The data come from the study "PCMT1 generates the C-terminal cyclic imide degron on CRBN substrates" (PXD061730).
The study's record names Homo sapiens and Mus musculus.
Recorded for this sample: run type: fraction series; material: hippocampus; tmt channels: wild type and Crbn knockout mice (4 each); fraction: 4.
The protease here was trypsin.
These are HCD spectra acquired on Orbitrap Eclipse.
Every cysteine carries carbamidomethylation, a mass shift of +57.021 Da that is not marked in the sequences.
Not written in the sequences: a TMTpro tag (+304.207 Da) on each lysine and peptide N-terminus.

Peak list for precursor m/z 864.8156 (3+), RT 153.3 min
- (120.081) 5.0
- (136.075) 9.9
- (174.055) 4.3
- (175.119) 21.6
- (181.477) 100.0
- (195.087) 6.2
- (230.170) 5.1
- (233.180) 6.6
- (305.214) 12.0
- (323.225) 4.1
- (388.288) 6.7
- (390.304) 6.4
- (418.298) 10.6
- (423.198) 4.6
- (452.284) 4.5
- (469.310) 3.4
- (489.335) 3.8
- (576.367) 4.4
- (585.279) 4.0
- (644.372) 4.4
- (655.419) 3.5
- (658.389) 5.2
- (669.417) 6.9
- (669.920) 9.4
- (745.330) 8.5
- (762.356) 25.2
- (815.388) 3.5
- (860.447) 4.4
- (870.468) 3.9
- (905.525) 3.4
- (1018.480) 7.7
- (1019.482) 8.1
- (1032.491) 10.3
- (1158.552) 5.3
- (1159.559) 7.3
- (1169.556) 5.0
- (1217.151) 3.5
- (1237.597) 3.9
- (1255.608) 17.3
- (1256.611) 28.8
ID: LASLSEKPPAIDW[+3.9949]AYYR
Match probability: 85%
Formula: C108[13C]14H188N24[15N]4O33 | Calculated mass: 2591.4245 Da | Precursor error: +0.2 ppm | Share of listed intensity explained: 39% | Cleavages seen: 8 of 16 | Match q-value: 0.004 | Protein: ATP synthase peripheral stalk subunit d, mitochondrial (Atp5pd, Q9DCX2) | Protein's organism: Mus musculus | Measured neutral mass: 2591.425 Da
Peaks accounted for:
- (120.081) 5.0 ?
- (136.075) 9.9 immonium Y
- (174.055) 4.3 ?
- (175.119) 21.6 y1
- (181.477) 100.0 ?
- (195.087) 6.2 ?
- (230.170) 5.1 ?
- (233.180) 6.6 ?
- (305.214) 12.0 whole tag
- (323.225) 4.1 ?
- (388.288) 6.7 ?
- (390.304) 6.4 a1
- (418.298) 10.6 b1
- (423.198) 4.6 ?
- (452.284) 4.5 ?
- (469.310) 3.4 ?
- (489.335) 3.8 b2
- (576.367) 4.4 b3
- (585.279) 4.0 ?
- (644.372) 4.4 ?
- (655.419) 3.5 ?
- (658.389) 5.2 ?
- (669.417) 6.9 b7++
- (669.920) 9.4 b7++ isotope
- (745.330) 8.5 y5-NH3
- (762.356) 25.2 y5
- (815.388) 3.5 ?
- (860.447) 4.4 ?
- (870.468) 3.9 ?
- (905.525) 3.4 b6
- (1018.480) 7.7 ?
- (1019.482) 8.1 ?
- (1032.491) 10.3 ?
- (1158.552) 5.3 y9
- (1159.559) 7.3 y9 isotope
- (1169.556) 5.0 ?
- (1217.151) 3.5 ?
- (1237.597) 3.9 y10-H2O
- (1255.608) 17.3 y10
- (1256.611) 28.8 ?